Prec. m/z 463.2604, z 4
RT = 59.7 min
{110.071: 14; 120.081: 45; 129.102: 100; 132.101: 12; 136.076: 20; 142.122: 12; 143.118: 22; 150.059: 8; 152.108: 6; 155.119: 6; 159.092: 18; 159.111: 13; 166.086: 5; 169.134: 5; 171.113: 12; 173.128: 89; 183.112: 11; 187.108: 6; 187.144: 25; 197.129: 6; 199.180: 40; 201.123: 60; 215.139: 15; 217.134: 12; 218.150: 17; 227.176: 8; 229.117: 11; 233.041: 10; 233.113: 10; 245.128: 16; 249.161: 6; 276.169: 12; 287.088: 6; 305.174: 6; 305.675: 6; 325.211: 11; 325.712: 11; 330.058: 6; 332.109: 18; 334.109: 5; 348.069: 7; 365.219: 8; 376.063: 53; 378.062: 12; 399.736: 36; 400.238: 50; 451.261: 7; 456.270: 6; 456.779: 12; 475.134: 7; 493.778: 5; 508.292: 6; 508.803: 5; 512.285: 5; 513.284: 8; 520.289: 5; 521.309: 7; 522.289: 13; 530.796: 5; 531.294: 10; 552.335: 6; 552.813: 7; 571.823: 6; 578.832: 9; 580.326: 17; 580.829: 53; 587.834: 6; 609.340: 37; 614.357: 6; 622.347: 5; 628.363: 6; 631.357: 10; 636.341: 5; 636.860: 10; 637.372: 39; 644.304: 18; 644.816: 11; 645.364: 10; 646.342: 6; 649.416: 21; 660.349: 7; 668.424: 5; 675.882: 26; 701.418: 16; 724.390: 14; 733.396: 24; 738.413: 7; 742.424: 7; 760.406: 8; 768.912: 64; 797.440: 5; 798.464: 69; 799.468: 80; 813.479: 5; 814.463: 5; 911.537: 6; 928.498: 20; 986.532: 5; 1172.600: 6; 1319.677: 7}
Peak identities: 218.150 [y2], 365.219 [y3], 183.112 [y3²⁺], 512.285 [y4], 609.340 [y5], 305.174 [y5²⁺], 675.882 [y11²⁺], 733.396 [y12²⁺], 768.912 [y13²⁺], 215.139 [b2], 201.123 [y2-NH3], 724.390 [y12-H2O²⁺], 760.406 [y13-NH3²⁺], 197.129 [b2-H2O], 187.144 [a2], 520.289 [int PFFK], 120.081 [imm F]
Best candidate: LTVADIRKQSEPFFKA (confidence 99%)
Molecular formula: C85H136N22O24 | Theoretical neutral mass: 1849.0098 Da | Precursor mass error: +1.5 ppm | Backbone bonds with an ion: 8 of 15 | Source protein: Glucose-6-phosphate 1-dehydrogenase (G6PD, P11413)

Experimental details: The study covers Escherichia coli and Homo sapiens. Recorded for this sample: strain: A549; material: cells. These are peptides measured without any protease digest. Instrument and fragmentation method: Orbitrap Exploris 480, HCD.